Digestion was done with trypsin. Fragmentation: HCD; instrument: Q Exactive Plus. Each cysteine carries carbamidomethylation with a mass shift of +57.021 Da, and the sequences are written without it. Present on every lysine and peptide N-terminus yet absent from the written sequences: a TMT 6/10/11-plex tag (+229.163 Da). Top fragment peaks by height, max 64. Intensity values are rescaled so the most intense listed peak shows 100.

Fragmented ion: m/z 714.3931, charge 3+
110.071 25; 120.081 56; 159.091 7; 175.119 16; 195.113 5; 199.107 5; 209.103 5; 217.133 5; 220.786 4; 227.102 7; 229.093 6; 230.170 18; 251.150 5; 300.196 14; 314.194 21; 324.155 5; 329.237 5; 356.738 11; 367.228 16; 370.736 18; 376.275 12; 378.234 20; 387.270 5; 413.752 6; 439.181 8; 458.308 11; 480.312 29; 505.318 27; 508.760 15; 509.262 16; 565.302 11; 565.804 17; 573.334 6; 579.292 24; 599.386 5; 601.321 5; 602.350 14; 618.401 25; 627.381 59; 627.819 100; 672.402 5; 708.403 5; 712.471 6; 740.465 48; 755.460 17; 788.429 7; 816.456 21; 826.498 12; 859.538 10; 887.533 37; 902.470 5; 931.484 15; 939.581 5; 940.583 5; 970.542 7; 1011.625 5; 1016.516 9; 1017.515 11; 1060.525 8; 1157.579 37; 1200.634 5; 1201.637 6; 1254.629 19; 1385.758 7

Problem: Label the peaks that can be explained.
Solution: 175.119 [y1+ +R]; 387.270 [y3+ +VL]; 672.402 [y6+ +GVE]; 816.456 [y8+ +GS]; 931.484 [y9+ +D]; 1060.525 [y10+ +E]; 1157.579 [y11+ +P]; 579.292 [y11++]; 1254.629 [y12+ +P]; 627.819 [y12++]; 367.228 [b1+ +H]; 480.312 [b2+ +L]; 627.381 [b3+ +F]; 314.194 [b3++]; 740.465 [b4+ +I]; 370.736 [b4++]; 887.533 [b5+ +F]; 599.386 [a3+]; 712.471 [a4+]; 859.538 [a5+]; 195.113 [int. PP]; 199.107 [int. PE-CO]; 227.102 [int. PE]; 324.155 [int. PPE]; 439.181 [int. PPED]; 110.071 [imm. H]; 120.081 [imm. F]; 230.170 [whole tag]

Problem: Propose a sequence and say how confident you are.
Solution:
- HLFIFPPEDGSGVEVLR (prob. 99%)

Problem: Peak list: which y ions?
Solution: y1, y3, y6, y8, y9, y10, y11 and y12.

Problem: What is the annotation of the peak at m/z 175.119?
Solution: The peak at m/z 175.119 is assigned to y1+, which represents the last residue (R), charge 1+.

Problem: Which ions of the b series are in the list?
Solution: b1, b2, b3, b4 and b5.

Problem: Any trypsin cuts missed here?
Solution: The peptide contains none.